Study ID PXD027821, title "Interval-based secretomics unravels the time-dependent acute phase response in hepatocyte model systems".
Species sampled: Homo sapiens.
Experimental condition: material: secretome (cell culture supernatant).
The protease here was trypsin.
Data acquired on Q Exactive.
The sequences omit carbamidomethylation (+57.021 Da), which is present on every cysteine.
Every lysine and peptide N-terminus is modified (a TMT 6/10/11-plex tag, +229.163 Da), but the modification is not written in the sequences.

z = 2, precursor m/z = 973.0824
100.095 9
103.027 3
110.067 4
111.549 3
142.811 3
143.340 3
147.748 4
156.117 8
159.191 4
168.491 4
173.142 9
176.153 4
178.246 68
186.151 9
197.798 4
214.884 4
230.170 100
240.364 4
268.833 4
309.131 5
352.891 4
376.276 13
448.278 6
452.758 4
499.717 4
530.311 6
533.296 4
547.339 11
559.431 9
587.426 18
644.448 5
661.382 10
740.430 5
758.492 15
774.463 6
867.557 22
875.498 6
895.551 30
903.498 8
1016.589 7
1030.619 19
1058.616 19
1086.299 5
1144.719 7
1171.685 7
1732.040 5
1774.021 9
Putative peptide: KGNHYILNGNK [99%]
Mods: only the fixed ones
Mass error: -0.6 ppm
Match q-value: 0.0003
From protein: Isovaleryl-CoA dehydrogenase, mitochondrial (IVD, P26440)
Protein positions: 186-196
Observed mass: 1944.150 Da
Residues the ladder does not order: G9-N10
Identified fragments:
ion	m/z
whole tag	230.170
internal GNH	309.131
y1	376.276
y3-NH3	530.311
y3	547.339
a1	559.431
b1	587.426
b2	644.448
y4	661.382
b3	758.492
y5	774.463
a4	867.557
b4	895.551
a5	1030.619
b5	1058.616